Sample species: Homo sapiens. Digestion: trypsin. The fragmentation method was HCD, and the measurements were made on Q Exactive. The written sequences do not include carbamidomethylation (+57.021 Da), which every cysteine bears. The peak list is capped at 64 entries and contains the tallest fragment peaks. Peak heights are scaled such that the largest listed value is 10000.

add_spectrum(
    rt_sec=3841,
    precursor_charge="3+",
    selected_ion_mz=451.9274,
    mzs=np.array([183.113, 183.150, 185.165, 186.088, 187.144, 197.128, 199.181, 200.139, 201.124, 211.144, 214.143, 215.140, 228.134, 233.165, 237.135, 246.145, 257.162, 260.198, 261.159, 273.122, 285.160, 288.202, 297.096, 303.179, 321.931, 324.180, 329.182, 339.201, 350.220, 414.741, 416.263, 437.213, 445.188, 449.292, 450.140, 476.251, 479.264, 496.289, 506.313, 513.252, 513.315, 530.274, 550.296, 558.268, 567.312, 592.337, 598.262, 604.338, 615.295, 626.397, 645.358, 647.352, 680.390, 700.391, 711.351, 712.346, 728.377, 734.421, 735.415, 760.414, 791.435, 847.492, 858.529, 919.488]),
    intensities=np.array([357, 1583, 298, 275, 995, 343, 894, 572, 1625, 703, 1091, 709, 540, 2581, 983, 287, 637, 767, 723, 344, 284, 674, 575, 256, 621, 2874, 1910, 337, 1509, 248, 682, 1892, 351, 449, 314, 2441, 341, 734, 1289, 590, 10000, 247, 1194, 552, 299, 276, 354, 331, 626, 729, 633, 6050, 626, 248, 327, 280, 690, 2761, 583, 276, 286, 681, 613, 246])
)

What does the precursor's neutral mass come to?
Computed: 1352.760 Da. Method: (m/z − 1.00728) × 3.

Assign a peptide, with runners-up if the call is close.
GLLGCNIIPLQR (confidence 0.99)

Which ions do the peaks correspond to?
y4²⁺ 257.162
y2 303.179
y3 416.263
int(LGCN) 445.188
y4-NH3 496.289
y4 513.315
y10²⁺ 592.337
b6-NH3 598.262
b6 615.295
y5 626.397
b7-NH3 711.351
b7 728.377